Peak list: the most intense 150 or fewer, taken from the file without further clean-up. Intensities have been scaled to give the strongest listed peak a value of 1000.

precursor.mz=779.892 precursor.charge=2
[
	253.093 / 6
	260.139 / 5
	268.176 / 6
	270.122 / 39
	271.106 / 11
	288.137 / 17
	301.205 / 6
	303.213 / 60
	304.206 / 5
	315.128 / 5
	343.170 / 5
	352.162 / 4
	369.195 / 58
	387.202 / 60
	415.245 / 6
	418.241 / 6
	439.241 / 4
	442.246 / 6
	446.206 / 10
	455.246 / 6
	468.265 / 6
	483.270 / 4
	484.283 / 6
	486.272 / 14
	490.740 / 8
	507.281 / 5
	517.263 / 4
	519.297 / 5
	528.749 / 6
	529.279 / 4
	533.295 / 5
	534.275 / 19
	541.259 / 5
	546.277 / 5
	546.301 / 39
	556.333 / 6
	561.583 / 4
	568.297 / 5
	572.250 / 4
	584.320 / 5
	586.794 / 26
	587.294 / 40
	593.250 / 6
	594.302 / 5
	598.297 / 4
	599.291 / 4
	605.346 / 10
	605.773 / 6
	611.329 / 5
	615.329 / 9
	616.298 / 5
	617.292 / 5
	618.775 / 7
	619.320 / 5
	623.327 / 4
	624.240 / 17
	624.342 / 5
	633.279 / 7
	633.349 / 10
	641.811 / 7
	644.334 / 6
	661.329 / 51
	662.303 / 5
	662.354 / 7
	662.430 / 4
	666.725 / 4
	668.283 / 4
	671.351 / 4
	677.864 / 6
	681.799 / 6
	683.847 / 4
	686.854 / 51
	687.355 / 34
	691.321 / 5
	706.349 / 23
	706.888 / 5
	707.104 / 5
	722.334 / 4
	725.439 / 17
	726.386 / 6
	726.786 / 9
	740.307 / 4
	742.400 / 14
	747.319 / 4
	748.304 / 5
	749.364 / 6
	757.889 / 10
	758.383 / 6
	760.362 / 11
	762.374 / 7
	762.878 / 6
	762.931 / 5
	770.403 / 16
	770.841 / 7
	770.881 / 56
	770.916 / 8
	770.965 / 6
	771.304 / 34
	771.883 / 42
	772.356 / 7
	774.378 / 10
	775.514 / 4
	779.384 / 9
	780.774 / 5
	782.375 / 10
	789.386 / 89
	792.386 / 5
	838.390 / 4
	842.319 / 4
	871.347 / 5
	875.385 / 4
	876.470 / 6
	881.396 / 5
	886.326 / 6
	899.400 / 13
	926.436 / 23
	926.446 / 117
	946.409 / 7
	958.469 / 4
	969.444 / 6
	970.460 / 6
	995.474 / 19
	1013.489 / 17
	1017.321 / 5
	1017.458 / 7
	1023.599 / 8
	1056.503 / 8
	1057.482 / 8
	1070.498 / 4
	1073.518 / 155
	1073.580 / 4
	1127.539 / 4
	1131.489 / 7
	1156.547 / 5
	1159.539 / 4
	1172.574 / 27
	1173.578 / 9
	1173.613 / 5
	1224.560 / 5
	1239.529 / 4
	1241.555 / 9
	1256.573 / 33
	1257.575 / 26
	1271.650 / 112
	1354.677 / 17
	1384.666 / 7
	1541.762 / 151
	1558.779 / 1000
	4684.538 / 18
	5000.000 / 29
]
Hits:
1. WTVVFHQDQDKR	99%
Modifications: none; Elemental formula: C70H103N21O20; Calculated monoisotopic mass: 1557.7688 Da; Bonds covered: 11 of 11; Measured neutral mass: 1557.769 Da
Peak identities:
303.213,y2
418.241,y3
546.301,y4
661.329,y5
789.386,y6
926.446,y7
1073.518,y8
1172.574,y9
586.794,y9 2+
1271.650,y10
686.854,y11 2+
288.137,b2
387.202,b3
486.272,b4
633.349,b5
770.403,b6
1013.489,b8
1256.573,b10
1384.666,b11
529.279,y4-NH3
772.356,y6-NH3
1056.503,y8-NH3
528.749,y8-NH3 2+
1354.677,y11-H2O
270.122,b2-H2O
369.195,b3-H2O
468.265,b4-H2O
615.329,b5-H2O
995.474,b8-H2O
1239.529,b10-NH3
260.139,a2
605.346,a5
742.400,a6
770.881,p-H2O 2+
1558.779,p
483.270,internal VVFH
687.355,y11 2+ isotope
1173.578,y9 isotope
1257.575,b10 isotope

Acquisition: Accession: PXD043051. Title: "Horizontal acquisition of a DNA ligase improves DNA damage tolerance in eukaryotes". Taxon: Adineta vaga. Experimental condition: material: whole animal soluble protein extract. Digestion: trypsin. The experiment used timsTOF Pro as its mass spectrometer.